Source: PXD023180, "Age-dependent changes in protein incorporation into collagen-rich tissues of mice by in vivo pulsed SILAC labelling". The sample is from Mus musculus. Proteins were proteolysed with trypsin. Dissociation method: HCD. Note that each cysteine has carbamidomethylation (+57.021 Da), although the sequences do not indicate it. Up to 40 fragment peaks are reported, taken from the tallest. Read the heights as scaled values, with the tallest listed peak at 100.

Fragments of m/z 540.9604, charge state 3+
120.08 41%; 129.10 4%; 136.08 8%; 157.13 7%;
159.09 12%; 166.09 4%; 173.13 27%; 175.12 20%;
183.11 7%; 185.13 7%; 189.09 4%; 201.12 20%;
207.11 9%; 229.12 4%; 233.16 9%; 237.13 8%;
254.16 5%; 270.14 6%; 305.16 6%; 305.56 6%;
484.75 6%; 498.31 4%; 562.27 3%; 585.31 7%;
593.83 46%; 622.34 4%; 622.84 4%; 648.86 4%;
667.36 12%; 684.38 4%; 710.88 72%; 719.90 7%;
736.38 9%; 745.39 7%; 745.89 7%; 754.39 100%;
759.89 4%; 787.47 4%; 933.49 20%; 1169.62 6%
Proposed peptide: ISSFPRPQVTWFR
Confidence: 99%
Competing matches: none in contention
PTMs: none
Explained intensity: 77%
Cleavages seen: 7 of 12
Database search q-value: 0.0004
Source protein: Protein sidekick-2 (Sdk2, Q6V4S5)
Residues: 141-153
Precursor neutral mass: 1619.859 Da
Order not fixed by the main ion series: P5-R6, P7-V9, T10-F12
Annotation: 120.08: immonium F, 159.09: immonium W, 173.13: a2, 175.12: y1, 183.11: b2-H2O, 201.12: b2, 254.16: int(PR), 270.14: b3-H2O, 305.16: y4²⁺, 585.31: y9-NH3²⁺, 593.83: y9²⁺, 667.36: y10²⁺, 710.88: y11²⁺, 745.39: y12-H2O²⁺, 745.89: y12-H2O²⁺ 13C, 754.39: y12²⁺, 933.49: y7, 1169.62: y9-NH3